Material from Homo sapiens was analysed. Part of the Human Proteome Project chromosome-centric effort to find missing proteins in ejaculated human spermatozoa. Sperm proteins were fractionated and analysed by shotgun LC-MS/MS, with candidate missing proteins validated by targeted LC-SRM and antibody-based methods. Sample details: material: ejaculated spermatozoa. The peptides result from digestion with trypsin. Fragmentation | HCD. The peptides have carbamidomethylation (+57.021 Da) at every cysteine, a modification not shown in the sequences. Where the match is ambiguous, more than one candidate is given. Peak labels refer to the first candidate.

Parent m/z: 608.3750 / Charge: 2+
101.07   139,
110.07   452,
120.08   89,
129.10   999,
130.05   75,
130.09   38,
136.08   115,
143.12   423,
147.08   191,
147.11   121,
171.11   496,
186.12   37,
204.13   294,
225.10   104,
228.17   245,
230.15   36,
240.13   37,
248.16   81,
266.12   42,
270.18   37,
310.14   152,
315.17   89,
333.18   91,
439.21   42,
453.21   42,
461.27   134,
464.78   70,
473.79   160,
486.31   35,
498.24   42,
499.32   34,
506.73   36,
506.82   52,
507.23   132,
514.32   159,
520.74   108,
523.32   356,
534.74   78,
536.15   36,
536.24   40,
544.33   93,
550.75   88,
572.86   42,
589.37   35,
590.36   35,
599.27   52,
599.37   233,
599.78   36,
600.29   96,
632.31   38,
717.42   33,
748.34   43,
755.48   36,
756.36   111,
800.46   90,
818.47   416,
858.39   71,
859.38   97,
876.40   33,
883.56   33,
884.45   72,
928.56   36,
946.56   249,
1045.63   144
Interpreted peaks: 147.11 (y1); 204.13 (y2); 333.18 (y3); 461.27 (y4); 589.37 (y5); 717.42 (y6); 818.47 (y7); 946.56 (y8); 473.79 (y8++); 1045.63 (y9); 523.32 (y9++); 572.86 (y10++); 171.11 (b2); 270.18 (b3); 499.32 (b5); 755.48 (b7); 506.82 (b9++); 129.10 (y1-H2O); 130.09 (y1-NH3); 186.12 (y2-H2O); 315.17 (y3-H2O); 800.46 (y7-H2O); 928.56 (y8-H2O); 464.78 (y8-H2O++); 514.32 (y9-H2O++); 143.12 (a2); 599.37 (p-H2O++); 228.17 (int VK); 230.15 (int KT); 101.07 (imm. Q)
Best candidate: AVVKTQKKEGK
P(correct): 0.99
Close rivals: nothing close
Modifications: none
Precursor mass error: +0.6 ppm
Protein: Histone H2B type 1-A (H2BC1, Q96A08)
Protein positions: 19-29
Stretches of unproven order: none